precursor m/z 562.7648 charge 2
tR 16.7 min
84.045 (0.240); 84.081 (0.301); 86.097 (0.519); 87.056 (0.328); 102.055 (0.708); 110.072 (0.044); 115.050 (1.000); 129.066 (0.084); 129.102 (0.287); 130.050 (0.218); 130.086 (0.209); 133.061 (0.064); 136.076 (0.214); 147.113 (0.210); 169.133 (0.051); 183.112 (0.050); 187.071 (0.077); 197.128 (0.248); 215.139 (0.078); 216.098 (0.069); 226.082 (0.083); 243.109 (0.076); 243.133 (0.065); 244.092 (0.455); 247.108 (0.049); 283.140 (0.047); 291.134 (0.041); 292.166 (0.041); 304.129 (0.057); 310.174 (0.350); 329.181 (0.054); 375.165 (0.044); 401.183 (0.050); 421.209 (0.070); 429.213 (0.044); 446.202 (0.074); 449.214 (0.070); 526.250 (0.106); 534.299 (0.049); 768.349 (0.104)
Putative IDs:
  GGEINQSEYK (confidence 99%)
PTMs: none
Precursor mass error: +0.4 ppm
Intensity explained: 81%
Backbone bonds with an ion: 6 of 9
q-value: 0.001
Source protein: CBS domain protein (BG04_3487, A0A0B6AIG5)
Location: 194-203
Residues the ladder does not order: N5-Q6, S7-E8
Fragment assignments: E-H2O immonium (84.045); K-NH3 immonium (84.081); L/I immonium (86.097); a2 (87.056); E immonium (102.055); b2 (115.050); y1-H2O (129.102); y1-NH3 (130.086); Y immonium (136.076); y1 (147.113); internal GE (187.071); internal EI-CO (215.139); a3 (216.098); b3-H2O (226.082); internal NQ (243.109); internal EI (243.133); b3 (244.092); y2-H2O (292.166); y2 (310.174); y3-H2O (421.209); y4 (526.250); y6 (768.349)

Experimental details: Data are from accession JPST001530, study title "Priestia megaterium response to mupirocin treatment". Sample source (organism): Priestia megaterium NBRC 15308 = ATCC 14581. Conditions of this sample: strain: NBRC 15308 (ATCC 14581). The protease here was trypsin. The instrument in this experiment was Q Exactive.